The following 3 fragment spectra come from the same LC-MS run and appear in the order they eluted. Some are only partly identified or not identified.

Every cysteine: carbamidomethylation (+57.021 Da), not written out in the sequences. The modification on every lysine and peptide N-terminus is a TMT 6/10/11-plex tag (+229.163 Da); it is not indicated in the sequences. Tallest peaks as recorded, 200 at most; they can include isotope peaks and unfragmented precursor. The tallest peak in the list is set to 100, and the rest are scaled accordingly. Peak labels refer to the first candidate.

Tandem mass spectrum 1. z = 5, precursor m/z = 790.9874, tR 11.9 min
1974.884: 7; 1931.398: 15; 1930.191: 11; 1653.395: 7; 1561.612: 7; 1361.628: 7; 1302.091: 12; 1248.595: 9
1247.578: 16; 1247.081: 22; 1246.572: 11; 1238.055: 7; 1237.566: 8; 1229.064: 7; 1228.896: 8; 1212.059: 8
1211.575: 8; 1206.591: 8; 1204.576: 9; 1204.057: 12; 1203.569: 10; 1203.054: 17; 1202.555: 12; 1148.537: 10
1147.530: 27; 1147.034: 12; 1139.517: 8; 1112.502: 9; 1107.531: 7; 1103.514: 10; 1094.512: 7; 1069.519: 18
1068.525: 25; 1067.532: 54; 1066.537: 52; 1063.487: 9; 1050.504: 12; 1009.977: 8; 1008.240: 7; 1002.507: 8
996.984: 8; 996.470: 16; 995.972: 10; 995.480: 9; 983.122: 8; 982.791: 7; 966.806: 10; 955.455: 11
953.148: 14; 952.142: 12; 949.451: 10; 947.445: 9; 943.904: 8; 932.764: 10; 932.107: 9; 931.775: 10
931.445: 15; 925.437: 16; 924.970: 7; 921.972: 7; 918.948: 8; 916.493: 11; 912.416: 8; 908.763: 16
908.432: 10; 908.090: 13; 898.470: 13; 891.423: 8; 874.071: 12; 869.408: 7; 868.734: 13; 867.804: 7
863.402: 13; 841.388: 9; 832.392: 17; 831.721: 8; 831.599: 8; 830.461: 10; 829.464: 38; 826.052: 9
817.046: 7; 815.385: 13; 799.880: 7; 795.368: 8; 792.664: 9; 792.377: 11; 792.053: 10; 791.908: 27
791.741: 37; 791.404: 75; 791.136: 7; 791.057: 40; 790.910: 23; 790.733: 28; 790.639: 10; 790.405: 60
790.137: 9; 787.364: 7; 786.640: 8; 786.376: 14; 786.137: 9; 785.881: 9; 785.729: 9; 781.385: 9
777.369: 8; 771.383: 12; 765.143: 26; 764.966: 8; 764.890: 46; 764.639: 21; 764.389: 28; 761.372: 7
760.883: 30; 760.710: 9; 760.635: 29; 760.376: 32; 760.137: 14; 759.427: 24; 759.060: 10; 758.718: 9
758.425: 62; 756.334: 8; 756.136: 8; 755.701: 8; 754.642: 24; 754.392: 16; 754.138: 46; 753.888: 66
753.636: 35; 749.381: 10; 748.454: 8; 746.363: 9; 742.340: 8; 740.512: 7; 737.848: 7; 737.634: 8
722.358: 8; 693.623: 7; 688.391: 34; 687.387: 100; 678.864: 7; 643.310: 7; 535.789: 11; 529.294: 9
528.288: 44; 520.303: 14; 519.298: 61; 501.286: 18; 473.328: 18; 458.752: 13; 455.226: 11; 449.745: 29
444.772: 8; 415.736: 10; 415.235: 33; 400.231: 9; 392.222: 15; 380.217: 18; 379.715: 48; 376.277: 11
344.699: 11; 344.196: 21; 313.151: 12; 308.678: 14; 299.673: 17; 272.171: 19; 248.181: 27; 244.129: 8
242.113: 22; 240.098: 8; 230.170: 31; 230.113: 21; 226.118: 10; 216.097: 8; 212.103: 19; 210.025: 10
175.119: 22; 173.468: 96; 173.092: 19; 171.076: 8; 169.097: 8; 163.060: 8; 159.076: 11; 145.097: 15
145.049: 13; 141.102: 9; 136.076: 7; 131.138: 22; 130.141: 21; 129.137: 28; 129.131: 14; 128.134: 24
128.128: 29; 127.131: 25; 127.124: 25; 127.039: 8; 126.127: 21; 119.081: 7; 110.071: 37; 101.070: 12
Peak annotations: 175.119: y1+, 272.171: y2+, 400.231: y3+, 528.288: y4+, 643.310: y5+, 771.383: y6+, 1067.532: y9+, 863.402: y14++, 1103.514: y18++, 1147.034: y19++, 1246.572: y21++, 874.071: y22+++, 931.445: y24+++, 519.298: b3+, 687.387: b5+, 758.425: b6+, 829.464: b7+, 916.493: b8+, 1050.504: y9-NH3+, 1094.512: y18-H2O++, 1202.555: y20-NH3++, 1237.566: y21-H2O++, 1302.091: y22-NH3++, 501.286: b3-H2O+, 212.103: internal AAS-H2O, 226.118: internal ATA-H2O, 230.113: internal AAS, 244.129: internal ATA, 101.070: Imm-Q, 110.071: Imm-H, 230.170: whole tag, 126.127: reporter, 127.124: reporter, 127.131: reporter, 128.128: reporter, 128.134: reporter, 129.131: reporter, 129.137: reporter, 130.141: reporter, 131.138: reporter, 520.303: b3+ M+1, 529.294: y4+ M+1, 688.391: b5+ M+1, 759.427: b6+ M+1, 830.461: b7+ M+1, 931.775: y24+++ M+1, 932.107: y24+++ M+2, 1147.530: y19++ M+1, 1203.054: y20-NH3++ M+1, 1247.081: y21++ M+1, 1247.578: y21++ M+2
Likeliest peptide: TSTPAAASATAATQAQSSQHQQHQQHPAQQN[+0.9840]QQPR
Est. probability: 0.85
Not ruled out: anything else [0.15]
Modifications: deamidation on N31
Elemental formula: C158[13C]4H257N56[15N]O59
Share of listed intensity explained: 33%
From protein: Putative GTPase-activating protein (CTHT_0070910, G0SFI1)
Precursor neutral mass: 3949.901 Da

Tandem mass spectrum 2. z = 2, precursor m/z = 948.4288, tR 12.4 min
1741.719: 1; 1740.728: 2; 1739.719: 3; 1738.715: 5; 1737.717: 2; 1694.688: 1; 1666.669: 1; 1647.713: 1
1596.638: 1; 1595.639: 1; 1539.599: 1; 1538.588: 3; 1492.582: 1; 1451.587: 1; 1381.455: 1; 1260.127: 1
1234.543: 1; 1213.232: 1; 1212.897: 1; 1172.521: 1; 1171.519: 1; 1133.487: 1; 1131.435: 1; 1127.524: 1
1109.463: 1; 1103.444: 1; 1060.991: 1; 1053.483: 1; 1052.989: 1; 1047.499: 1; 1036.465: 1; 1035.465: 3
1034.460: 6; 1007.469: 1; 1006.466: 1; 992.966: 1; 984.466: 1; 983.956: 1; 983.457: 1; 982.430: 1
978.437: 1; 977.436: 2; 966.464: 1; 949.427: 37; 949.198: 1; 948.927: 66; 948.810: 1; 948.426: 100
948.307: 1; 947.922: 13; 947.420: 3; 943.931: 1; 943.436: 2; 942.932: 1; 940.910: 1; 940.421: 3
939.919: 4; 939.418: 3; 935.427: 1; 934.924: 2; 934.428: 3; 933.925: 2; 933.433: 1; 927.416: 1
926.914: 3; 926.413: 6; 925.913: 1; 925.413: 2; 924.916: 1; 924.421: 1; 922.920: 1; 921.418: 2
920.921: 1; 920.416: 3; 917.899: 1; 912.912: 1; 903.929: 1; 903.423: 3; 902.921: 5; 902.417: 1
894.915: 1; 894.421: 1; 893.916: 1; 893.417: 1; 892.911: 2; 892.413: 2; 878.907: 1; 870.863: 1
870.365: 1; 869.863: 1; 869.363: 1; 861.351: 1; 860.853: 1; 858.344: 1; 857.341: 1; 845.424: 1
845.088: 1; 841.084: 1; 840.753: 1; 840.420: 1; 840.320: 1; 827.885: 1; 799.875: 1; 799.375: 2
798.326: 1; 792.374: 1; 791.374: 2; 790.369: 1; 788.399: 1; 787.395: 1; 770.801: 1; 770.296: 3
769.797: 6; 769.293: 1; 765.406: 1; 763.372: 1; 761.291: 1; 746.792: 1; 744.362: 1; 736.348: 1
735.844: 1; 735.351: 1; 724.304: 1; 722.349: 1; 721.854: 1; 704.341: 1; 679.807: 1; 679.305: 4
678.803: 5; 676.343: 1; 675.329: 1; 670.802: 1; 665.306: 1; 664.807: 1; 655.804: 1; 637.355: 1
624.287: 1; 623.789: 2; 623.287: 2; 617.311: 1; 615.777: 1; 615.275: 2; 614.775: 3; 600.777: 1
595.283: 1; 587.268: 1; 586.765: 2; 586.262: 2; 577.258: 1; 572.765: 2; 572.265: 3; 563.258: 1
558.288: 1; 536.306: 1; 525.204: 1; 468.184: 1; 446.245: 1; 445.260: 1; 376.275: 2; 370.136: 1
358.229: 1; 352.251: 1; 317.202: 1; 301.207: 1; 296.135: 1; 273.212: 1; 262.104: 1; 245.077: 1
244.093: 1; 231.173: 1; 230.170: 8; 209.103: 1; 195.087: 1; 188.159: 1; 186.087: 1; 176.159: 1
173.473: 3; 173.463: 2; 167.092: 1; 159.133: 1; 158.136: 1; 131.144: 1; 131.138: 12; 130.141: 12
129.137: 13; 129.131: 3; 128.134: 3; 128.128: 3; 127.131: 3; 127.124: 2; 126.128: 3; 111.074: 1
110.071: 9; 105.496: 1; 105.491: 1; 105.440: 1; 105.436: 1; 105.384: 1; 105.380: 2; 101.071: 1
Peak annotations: 376.275: y1+, 536.306: y2+, 637.355: y3+, 765.406: y4+, 1133.487: y7+, 1234.543: y8+, 1451.587: y10+, 1595.639: y12+, 798.326: y12++, 301.207: b1+, 358.229: b2+, 445.260: b3+, 1131.435: b9+, 273.212: a1+, 1103.444: a9+, 939.418: precursor-H2O++, 948.426: precursor++, 101.071: Imm-Q, 230.170: whole tag, 126.128: reporter, 127.124: reporter, 127.131: reporter, 128.128: reporter, 128.134: reporter, 129.131: reporter, 129.137: reporter, 130.141: reporter, 131.138: reporter, 131.144: reporter, 231.173: whole tag M+1, 939.919: precursor-H2O++ M+1, 940.421: precursor-H2O++ M+2, 948.927: precursor++ M+1, 949.427: precursor++ M+2, 1596.638: y12+ M+1
Likeliest peptide: AGSGCTGCEQTCK with a sodium ion in place of a proton (+21.982 Da) (unlocalised)
Est. probability: 0.40
Not ruled out: anything else [0.60]
Precursor neutral mass: 1894.843 Da

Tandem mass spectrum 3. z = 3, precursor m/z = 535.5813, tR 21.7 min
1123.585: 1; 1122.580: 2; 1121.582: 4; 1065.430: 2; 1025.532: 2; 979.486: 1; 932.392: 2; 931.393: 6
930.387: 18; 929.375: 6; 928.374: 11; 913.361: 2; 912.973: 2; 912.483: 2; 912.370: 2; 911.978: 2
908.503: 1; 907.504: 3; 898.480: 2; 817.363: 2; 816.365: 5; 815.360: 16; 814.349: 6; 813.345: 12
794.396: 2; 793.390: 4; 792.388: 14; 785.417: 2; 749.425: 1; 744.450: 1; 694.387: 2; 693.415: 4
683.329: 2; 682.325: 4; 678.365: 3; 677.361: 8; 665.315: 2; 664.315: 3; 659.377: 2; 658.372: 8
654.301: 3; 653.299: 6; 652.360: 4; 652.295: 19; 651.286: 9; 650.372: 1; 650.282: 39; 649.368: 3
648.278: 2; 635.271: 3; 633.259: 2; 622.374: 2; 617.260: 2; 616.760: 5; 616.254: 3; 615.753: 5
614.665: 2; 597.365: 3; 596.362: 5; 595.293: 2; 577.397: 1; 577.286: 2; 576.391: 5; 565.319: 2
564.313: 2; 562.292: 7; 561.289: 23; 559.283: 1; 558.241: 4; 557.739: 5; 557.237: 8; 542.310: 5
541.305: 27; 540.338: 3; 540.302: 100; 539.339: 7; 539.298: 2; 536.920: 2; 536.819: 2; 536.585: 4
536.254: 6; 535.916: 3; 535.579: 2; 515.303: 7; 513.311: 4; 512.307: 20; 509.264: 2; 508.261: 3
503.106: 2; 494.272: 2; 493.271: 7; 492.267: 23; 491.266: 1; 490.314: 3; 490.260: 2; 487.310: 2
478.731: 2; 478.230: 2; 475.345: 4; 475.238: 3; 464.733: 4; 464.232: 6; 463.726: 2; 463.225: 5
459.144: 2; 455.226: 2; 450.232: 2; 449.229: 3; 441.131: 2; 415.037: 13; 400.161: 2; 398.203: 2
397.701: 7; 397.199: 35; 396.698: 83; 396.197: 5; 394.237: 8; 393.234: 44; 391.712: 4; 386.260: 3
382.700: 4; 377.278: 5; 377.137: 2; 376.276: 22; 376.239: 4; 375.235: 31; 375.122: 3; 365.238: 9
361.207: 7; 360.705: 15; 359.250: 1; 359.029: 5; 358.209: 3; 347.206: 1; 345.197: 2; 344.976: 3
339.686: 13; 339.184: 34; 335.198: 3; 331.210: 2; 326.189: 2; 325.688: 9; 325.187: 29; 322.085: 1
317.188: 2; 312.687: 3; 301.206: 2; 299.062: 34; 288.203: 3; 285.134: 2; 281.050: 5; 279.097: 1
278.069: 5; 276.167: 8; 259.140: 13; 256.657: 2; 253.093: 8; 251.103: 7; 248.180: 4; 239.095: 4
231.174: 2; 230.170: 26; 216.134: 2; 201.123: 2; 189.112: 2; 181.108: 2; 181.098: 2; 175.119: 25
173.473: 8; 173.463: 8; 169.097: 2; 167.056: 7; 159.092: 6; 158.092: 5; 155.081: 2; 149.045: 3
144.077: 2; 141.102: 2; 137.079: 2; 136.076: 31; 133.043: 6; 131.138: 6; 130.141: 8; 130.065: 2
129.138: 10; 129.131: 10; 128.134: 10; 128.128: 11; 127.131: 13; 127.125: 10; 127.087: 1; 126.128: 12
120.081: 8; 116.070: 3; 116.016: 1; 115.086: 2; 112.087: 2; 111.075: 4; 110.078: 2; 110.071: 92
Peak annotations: 175.119: y1+, 276.167: y2+, 375.235: y3+, 490.260: y4+, 393.234: b1+, 540.302: b2+, 677.361: b3+, 339.184: b3++, 792.388: b4+, 396.698: b4++, 478.230: b5++, 615.753: b7++, 158.092: y1-NH3+, 259.140: y2-NH3+, 358.209: y3-NH3+, 365.238: a1+, 512.307: a2+, 649.368: a3+, 201.123: internal VT, 251.103: internal DY-CO, 253.093: internal HD, 279.097: internal DY, 285.134: internal FH, 400.161: internal FHD, 110.071: Imm-H, 112.087: Imm-R-NH3, 120.081: Imm-F, 133.043: Imm-C(cam), 136.076: Imm-Y, 230.170: whole tag, 126.128: reporter, 127.125: reporter, 127.131: reporter, 128.128: reporter, 128.134: reporter, 129.131: reporter, 129.138: reporter, 130.141: reporter, 131.138: reporter, 111.075: Imm-H M+1, 137.079: Imm-Y M+1, 231.174: whole tag M+1, 339.686: b3++ M+1, 376.239: y3+ M+1, 394.237: b1+ M+1, 397.199: b4++ M+1, 397.701: b4++ M+2, 398.203: b4++ M+3, 478.731: b5++ M+1, 513.311: a2+ M+1, 541.305: b2+ M+1, 542.310: b2+ M+2, 616.254: b7++ M+1, 650.372: a3+ M+1, 678.365: b3+ M+1, 793.390: b4+ M+1, 794.396: b4+ M+2
Likeliest peptide: YFHDYCN[+0.9840]VTR
Est. probability: 0.99
Modifications: deamidation on N7
Elemental formula: C69[13C]4H102N17[15N]O21S
Share of listed intensity explained: 54%
From protein: alpha-amylase (CTHT_0020660, G0S3D9)
Precursor neutral mass: 1603.722 Da

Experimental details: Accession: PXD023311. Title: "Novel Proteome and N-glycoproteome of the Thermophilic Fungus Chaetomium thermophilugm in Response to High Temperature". Sample organism: Thermochaetoides thermophila. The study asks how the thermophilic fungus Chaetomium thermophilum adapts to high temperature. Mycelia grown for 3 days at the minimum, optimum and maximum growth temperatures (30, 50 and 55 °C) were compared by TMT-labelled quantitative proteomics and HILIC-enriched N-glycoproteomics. Conditions of this sample: strain: CGMCC 3.17990; material: mycelium; medium: CCM medium; time: 3 days growth; temperature: 30, 50 and 55 °C mixed in one TMT set; fraction: 4. The proteins had been digested by trypsin. Fragmentation by HCD; spectra measured on Q Exactive Plus.